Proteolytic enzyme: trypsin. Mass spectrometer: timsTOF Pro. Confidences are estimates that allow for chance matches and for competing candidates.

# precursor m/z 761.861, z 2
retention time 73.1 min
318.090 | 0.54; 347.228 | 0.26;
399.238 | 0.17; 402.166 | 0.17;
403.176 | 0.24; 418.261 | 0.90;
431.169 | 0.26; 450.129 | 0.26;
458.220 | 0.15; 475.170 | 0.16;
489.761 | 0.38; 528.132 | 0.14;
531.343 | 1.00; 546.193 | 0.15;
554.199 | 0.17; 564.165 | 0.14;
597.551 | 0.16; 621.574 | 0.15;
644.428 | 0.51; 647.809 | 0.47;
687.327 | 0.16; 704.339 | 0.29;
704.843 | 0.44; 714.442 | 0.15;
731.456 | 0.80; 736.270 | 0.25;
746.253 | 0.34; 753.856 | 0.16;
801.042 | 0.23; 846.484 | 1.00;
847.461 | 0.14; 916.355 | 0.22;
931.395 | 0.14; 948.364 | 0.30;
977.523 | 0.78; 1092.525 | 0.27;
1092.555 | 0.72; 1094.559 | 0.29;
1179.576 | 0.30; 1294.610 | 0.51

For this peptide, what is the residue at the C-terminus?
K, lysine.

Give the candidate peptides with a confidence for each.
1. DLN[Deamidated]SDMDSILASLK: secure

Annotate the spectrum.
347.23 y3, 418.26 y4, 531.34 y5, 644.43 y6, 731.46 y7, 846.48 y8, 977.52 y9, 1092.56 y10, 1179.58 y11, 1294.61 y12, 647.81 y12^2, 704.34 y13^2, 431.17 b4, 546.19 b5, 714.44 y7-NH3, 403.18 a4, 318.09 int N[Deamidated]SD, 704.84 y13^2 M+1